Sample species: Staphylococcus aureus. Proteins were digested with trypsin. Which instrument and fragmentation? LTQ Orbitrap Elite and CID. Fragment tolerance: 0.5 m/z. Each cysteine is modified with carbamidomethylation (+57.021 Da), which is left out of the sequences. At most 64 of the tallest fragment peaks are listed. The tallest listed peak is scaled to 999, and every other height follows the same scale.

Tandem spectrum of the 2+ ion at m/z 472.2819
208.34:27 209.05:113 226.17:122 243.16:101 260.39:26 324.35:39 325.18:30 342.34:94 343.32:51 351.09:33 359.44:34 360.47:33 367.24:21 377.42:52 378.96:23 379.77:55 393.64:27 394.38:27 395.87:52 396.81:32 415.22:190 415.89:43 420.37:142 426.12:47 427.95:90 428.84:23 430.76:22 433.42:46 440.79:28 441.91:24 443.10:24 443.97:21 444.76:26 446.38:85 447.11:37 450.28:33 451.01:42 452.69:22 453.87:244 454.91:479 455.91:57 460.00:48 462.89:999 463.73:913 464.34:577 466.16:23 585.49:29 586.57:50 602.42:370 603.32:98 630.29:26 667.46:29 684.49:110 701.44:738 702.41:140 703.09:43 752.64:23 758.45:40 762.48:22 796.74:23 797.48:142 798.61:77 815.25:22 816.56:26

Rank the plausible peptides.
NKVNEVIK
Confidence in the match: very high, 99%

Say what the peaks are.
b2-NH3 226.17, b2 243.16, y3 359.44, y7(2+) 415.22, precursor-H2O(2+) 462.89, y5 602.42, y5 M+1 603.32, b6-NH3 667.46, b6 684.49, y6 701.44, y6 M+1 702.41, b7 797.48, b7 M+1 798.61

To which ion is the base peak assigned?
The ion precursor-H2O(2+) accounts for m/z 462.89: the whole peptide after loss of water.

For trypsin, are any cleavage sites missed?
Uncut after K2; total 1.

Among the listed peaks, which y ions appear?
y3, y5, y6 and y7.

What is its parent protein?
Catabolite control protein A (ccpA, P67655), residues 35 to 42.